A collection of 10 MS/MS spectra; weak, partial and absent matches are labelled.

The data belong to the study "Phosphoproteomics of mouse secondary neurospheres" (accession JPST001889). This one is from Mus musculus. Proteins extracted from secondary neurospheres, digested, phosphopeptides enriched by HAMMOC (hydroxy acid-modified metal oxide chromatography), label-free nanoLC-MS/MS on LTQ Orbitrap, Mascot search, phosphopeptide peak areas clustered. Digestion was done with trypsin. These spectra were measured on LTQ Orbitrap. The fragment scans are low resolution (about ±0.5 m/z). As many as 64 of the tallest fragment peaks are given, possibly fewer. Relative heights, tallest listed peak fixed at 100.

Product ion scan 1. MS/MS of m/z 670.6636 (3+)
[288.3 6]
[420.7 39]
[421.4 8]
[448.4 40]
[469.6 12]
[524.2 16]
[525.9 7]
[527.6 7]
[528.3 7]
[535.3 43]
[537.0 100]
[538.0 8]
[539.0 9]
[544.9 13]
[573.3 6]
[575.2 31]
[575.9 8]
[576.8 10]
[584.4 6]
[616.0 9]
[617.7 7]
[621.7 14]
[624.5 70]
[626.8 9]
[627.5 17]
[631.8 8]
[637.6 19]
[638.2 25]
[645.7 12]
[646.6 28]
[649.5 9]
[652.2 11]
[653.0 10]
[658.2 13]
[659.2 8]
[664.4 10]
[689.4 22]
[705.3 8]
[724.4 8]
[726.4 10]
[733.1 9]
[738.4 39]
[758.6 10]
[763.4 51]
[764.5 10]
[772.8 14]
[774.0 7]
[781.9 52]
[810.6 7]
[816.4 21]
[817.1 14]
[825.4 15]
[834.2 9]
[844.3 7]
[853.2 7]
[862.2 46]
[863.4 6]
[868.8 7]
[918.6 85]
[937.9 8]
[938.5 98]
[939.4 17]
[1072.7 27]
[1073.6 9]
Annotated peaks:
| m/z | ion |
|---|---|
| 288.3 | y2 |
| 448.4 | y3 |
| 535.3 | y4 |
| 664.4 | y5 |
| 763.4 | y6 |
| 1072.7 | y9 |
| 537.0 | y9^2 |
| 825.4 | b7 |
| 938.5 | b8 |
| 624.5 | b11^2 |
| 738.4 | b13^2 |
| 781.9 | b14^2 |
| 862.2 | b15^2 |
| 918.6 | b16^2 |
| 584.4 | y10-18^2 |
| 528.3 | b5-98 |
| 420.7 | b8-98^2 |
| 525.9 | b10-98^2 |
| 689.4 | b13-98^2 |
| 733.1 | b14-98^2 |
| 469.6 | b8^2 or b9-98^2 |
| 575.2 | b10^2 or b11-98^2 |
| 638.2 | p-98^3 |
| 764.5 | y6 M+1 |
| 939.4 | b8 M+1 |
| 1073.6 | y9 M+1 |
Likeliest peptide: KQDS[Phospho]SQAIPLVVESC[Carbamidomethyl]IR
Posterior probability: 50%
Competing matches: KQDSS[Phospho]QAIPLVVESC[Carbamidomethyl]IR (45%)
Same sequence; the site is what is uncertain.
Taxon: Mus musculus

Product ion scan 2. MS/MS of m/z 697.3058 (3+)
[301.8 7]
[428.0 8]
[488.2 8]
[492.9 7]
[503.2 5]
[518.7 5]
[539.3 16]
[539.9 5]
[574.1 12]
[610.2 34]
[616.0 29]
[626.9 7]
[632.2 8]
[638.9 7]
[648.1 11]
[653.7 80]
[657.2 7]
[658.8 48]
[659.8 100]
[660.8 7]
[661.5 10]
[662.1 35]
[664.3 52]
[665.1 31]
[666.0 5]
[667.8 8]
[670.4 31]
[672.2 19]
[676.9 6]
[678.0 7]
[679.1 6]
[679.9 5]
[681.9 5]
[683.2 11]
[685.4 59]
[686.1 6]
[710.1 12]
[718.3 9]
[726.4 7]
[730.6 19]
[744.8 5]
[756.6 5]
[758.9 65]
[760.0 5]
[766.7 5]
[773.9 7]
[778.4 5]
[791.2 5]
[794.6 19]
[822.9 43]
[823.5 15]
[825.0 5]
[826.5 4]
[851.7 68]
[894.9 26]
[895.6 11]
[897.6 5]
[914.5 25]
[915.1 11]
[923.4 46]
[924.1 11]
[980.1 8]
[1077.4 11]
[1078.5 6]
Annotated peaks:
| m/z | ion |
|---|---|
| 730.6 | y11^2 |
| 758.9 | y12^2 |
| 794.6 | y13^2 |
| 822.9 | y14^2 |
| 851.7 | y15^2 |
| 894.9 | y16^2 |
| 923.4 | y17^2 |
| 616.0 | y17^3 |
| 659.8 | y18^3 |
| 503.2 | b6 |
| 574.1 | b7 |
| 710.1 | y12-98^2 |
| 773.9 | y14-98^2 |
| 914.5 | y17-18^2 |
| 980.1 | y18-18^2 |
| 664.3 | p-98^3 |
Likeliest peptide: [Acetyl]-AMGSGGAGS[Phospho]EQEDTVLFRR
Posterior probability: 75%
Competing matches: [Acetyl]-AMGSGGAGSEQEDT[Phospho]VLFRR (25%)
Same sequence; the site is what is uncertain.
Taxon: Mus musculus

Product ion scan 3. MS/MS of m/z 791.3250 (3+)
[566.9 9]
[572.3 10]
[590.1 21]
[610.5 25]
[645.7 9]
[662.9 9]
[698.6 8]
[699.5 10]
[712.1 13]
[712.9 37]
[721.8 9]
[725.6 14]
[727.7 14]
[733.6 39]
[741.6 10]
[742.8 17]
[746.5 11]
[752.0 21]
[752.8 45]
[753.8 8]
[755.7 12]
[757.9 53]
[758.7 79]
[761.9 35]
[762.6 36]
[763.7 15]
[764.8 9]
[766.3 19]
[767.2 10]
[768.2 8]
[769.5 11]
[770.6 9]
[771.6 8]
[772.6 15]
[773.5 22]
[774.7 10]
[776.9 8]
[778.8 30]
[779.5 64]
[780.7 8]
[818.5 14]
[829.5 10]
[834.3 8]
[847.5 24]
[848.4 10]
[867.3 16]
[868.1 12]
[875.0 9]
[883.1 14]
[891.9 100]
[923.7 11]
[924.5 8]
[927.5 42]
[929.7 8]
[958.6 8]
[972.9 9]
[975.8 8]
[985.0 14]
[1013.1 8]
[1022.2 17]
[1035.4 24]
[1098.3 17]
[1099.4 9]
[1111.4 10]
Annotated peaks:
| m/z | ion |
|---|---|
| 610.5 | y10^2 |
| 645.7 | y11^2 |
| 779.5 | y14^2 |
| 891.9 | y16^2 |
| 733.6 | y20^3 |
| 590.1 | b5 |
| 572.3 | b5-18 |
| 927.5 | y17^2 or b17^2 |
| 985.0 | y18^2 or b18^2 |
| 1035.4 | y19^2 or y9-17 |
| 758.7 | p-98^3 |
Likeliest peptide: [Acetyl]-METDAPQPGLAS[Phospho]PDSPHDPC[Carbamidomethyl]K
Posterior probability: 55%
Competing matches: [Acetyl]-METDAPQPGLASPDS[Phospho]PHDPC[Carbamidomethyl]K (30%)
Same sequence; the site is what is uncertain.
Taxon: Mus musculus

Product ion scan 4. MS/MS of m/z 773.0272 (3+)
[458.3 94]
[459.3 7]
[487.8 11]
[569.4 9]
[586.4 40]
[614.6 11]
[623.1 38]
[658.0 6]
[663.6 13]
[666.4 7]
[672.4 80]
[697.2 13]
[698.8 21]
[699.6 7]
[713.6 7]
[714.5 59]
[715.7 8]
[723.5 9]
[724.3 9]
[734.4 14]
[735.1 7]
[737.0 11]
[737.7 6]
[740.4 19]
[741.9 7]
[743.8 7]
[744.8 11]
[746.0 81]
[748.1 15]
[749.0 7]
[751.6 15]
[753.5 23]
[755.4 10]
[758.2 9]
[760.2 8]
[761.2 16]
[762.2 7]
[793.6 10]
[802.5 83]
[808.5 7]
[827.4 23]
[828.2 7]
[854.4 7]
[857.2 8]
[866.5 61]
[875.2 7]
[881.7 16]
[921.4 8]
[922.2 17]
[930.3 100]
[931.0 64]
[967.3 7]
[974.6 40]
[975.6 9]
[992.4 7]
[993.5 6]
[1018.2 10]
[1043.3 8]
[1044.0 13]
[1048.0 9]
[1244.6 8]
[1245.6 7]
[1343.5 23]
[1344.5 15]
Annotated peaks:
| m/z | ion |
|---|---|
| 458.3 | y4 |
| 586.4 | y5 |
| 714.5 | y6 |
| 827.4 | y7 |
| 974.6 | y8 |
| 487.8 | y8^2 |
| 1244.6 | b11 |
| 623.1 | b11^2 |
| 1343.5 | b12 |
| 672.4 | b12^2 |
| 746.0 | b13^2 |
| 802.5 | b14^2 |
| 866.5 | b15^2 |
| 569.4 | y5-17 |
| 697.2 | b13-98^2 |
| 737.0 | b13-18^2 |
| 753.5 | b14-98^2 |
| 793.6 | b14-18^2 |
| 881.7 | b16-98^2 |
| 930.3 | b16^2 or b17-98^2 |
| 740.4 | p-98^3 |
| 459.3 | y4 M+1 |
| 715.7 | y6 M+1 |
| 828.2 | y7 M+1 |
| 975.6 | y8 M+1 |
| 1344.5 | b12 M+1 |
Likeliest peptide: DPGLS[Phospho]QSHNDLVFLQQPEGR
Posterior probability: 60%
Competing matches: DPGLSQS[Phospho]HNDLVFLQQPEGR (30%)
Same sequence; the site is what is uncertain.
Taxon: Mus musculus

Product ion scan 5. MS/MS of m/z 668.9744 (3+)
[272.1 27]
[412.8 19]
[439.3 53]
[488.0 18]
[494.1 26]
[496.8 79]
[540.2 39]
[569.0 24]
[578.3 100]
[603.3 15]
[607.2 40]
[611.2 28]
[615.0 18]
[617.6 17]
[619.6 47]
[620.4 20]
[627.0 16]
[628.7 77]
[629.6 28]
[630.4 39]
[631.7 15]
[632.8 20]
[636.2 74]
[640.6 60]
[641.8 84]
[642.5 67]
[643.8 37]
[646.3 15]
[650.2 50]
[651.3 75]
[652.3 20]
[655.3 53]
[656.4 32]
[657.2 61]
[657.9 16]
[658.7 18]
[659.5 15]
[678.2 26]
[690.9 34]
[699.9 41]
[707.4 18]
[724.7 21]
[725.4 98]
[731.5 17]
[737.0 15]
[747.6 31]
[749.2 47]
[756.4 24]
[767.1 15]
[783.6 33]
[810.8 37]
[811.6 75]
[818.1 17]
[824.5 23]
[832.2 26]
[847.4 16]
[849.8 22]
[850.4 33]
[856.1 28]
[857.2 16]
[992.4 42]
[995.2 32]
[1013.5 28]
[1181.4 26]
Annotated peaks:
| m/z | ion |
|---|---|
| 272.1 | y2 |
| 439.3 | y3 |
| 540.2 | y4 |
| 725.4 | y6 |
| 824.5 | y7 |
| 412.8 | y7^2 |
| 992.4 | y9 |
| 496.8 | y9^2 |
| 578.3 | y10^2 |
| 628.7 | y11^2 |
| 699.9 | y13^2 |
| 756.4 | y14^2 |
| 494.1 | b5 |
| 607.2 | b6 |
| 678.2 | b7 |
| 749.2 | b8 |
| 850.4 | b9 |
| 1013.5 | b10 |
| 1181.4 | b12 |
| 640.6 | b13^2 |
| 731.5 | b8-18 |
| 707.4 | y14-98^2 or y6-18 |
| 636.2 | p-98^3 |
Likeliest peptide: GSEGYLAATYPAVGQTS[Phospho]PR
Posterior probability: 98%
Precursor error: +1.2 ppm
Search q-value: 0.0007
Taxon: Mus musculus

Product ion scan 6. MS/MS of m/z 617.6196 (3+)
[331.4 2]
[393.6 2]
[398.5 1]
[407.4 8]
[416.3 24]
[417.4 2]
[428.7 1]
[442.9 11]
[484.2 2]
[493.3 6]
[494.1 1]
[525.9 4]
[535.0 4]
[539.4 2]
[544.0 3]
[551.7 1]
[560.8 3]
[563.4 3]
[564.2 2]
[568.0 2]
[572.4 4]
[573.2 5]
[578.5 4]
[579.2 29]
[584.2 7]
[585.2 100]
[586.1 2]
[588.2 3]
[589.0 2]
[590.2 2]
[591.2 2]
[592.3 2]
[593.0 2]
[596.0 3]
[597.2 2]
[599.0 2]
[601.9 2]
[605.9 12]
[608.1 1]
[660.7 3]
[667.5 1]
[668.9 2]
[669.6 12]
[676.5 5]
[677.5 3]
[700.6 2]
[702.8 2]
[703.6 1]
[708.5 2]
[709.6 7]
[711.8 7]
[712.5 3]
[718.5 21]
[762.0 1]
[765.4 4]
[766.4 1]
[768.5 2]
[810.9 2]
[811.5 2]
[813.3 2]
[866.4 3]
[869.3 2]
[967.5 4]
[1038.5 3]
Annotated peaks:
| m/z | ion |
|---|---|
| 331.4 | y3 |
| 708.5 | y6 |
| 765.4 | y7 |
| 1038.5 | y10 |
| 718.5 | y13^2 |
| 416.3 | b4 |
| 676.5 | b6 |
| 407.4 | b7^2 |
| 442.9 | b8^2 |
| 493.3 | b9^2 |
| 544.0 | b10^2 |
| 572.4 | b11^2 |
| 579.2 | y11-18^2 |
| 711.8 | b14-98^2 |
| 669.6 | y13-98^2 or y12^2 |
| 585.2 | p-98^3 |
| 417.4 | b4 M+1 |
| 766.4 | y7 M+1 |
Likeliest peptide: GRSDPYHATTGPLS[Phospho]PSK
Posterior probability: 95%
Precursor error: +0.5 ppm
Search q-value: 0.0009
Taxon: Mus musculus

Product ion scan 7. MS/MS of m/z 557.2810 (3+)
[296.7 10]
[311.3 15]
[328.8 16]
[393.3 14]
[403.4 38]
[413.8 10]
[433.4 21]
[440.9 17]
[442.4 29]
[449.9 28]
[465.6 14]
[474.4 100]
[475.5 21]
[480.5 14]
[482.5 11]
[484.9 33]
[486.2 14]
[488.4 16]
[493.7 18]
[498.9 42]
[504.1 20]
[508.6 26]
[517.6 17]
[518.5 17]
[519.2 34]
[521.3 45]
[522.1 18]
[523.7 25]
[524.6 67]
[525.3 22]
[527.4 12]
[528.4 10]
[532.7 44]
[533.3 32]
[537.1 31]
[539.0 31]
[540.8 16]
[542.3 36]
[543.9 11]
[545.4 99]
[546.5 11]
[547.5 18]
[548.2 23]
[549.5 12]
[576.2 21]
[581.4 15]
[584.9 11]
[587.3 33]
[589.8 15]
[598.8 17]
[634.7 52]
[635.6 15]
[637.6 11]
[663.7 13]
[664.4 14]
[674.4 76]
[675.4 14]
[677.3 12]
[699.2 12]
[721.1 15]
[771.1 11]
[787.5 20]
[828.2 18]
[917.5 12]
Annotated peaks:
| m/z | ion |
|---|---|
| 403.4 | y3 |
| 474.4 | y4 |
| 587.3 | y5 |
| 674.4 | y6 |
| 787.5 | y7 |
| 442.4 | b7^2 |
| 498.9 | b8^2 |
| 542.3 | b9^2 |
| 598.8 | b10^2 |
| 634.7 | b11^2 |
| 537.1 | y10-98^2 |
| 393.3 | b7-98^2 |
| 449.9 | b8-98^2 or y8-18^2 |
| 524.6 | p-98^3 |
| 475.5 | y4 M+1 |
| 675.4 | y6 M+1 |
Likeliest peptide: RKQSS[Phospho]SEISLAVER
Posterior probability: 60%
Competing matches: RKQS[Phospho]SSEISLAVER (35%); RKQSSS[Phospho]EISLAVER (5%)
Same sequence; the site is what is uncertain.
Taxon: Mus musculus

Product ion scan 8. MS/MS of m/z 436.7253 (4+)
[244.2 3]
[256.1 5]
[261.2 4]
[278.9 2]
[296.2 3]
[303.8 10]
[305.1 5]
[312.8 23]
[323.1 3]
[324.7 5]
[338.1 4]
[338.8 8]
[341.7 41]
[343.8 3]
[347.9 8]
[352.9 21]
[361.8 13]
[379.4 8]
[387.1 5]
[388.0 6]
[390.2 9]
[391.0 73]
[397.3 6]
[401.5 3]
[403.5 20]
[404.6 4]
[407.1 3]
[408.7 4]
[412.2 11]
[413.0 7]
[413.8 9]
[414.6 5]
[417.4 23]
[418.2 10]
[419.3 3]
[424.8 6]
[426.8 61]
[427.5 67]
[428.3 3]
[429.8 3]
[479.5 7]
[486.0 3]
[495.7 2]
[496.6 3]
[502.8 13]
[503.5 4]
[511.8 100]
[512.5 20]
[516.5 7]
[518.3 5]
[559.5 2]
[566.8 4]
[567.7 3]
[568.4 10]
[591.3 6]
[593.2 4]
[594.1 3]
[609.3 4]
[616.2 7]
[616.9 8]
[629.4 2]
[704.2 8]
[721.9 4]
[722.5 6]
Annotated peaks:
| m/z | ion |
|---|---|
| 511.8 | y9^2 |
| 341.7 | y9^3 |
| 568.4 | y10^2 |
| 379.4 | y10^3 |
| 609.3 | b5 |
| 502.8 | y9-18^2 |
| 312.8 | b6-98^2 |
Likeliest peptide: SRT[Phospho]PSLPTPPTREPK
Posterior probability: 50%
Competing matches: S[Phospho]RTPSLPTPPTREPK (45%)
Same sequence; the site is what is uncertain.
Taxon: Mus musculus

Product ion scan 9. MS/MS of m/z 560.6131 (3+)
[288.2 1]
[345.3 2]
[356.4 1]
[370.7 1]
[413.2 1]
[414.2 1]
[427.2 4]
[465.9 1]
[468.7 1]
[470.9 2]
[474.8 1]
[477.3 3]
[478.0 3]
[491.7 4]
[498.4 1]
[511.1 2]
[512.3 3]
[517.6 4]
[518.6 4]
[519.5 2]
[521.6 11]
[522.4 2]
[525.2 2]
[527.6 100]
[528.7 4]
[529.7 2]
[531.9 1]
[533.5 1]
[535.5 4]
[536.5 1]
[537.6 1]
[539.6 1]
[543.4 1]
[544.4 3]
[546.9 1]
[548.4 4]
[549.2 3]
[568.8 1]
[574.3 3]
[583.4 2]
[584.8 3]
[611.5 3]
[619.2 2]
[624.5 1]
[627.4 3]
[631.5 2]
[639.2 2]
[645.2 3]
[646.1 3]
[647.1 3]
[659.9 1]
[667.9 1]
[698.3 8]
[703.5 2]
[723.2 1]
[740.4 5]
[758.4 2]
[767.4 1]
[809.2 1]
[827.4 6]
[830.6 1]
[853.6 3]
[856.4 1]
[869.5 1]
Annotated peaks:
| m/z | ion |
|---|---|
| 512.3 | y4 |
| 698.3 | y6 |
| 827.4 | y7 |
| 470.9 | y8^2 |
| 535.5 | y9^2 |
| 611.5 | b5 |
| 740.4 | b6 |
| 853.6 | b7 |
| 584.8 | b10^2 |
| 527.6 | p-98^3 |
Likeliest peptide: LREVIEIEDAS[Phospho]PTK
Posterior probability: 98%
Precursor error: -0.2 ppm
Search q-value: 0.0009
Taxon: Mus musculus

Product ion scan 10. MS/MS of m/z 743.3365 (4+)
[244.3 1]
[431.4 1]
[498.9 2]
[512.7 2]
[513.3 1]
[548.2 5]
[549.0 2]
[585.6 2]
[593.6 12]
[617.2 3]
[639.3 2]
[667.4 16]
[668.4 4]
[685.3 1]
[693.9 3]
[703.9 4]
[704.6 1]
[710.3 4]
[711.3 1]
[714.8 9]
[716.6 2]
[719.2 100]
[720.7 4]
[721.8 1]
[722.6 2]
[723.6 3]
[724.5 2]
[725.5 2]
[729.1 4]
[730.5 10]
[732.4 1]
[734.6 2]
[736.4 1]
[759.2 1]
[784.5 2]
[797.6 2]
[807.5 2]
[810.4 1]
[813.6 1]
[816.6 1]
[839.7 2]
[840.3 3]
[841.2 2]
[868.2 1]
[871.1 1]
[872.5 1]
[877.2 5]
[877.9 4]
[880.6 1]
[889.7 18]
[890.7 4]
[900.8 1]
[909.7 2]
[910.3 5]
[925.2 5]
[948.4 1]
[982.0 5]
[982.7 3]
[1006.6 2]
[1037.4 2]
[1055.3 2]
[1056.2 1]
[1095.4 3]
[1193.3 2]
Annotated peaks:
| m/z | ion |
|---|---|
| 729.1 | y13^2 |
| 889.7 | y16^2 |
| 593.6 | y16^3 |
| 925.2 | y17^2 |
| 617.2 | y17^3 |
| 1055.3 | y19^2 |
| 667.4 | b5-98 |
| 1095.4 | b9-98 |
| 548.2 | b9-98^2 |
| 730.5 | y20-17^3 or y20-18^3 |
| 719.2 | p-98^4 |
| 668.4 | b5-98 M+1 |
Likeliest peptide: YRDYS[Phospho]PPYAPSHQQYSSSHNAPLPK
Posterior probability: 98%
Precursor error: +1.2 ppm
Taxon: Mus musculus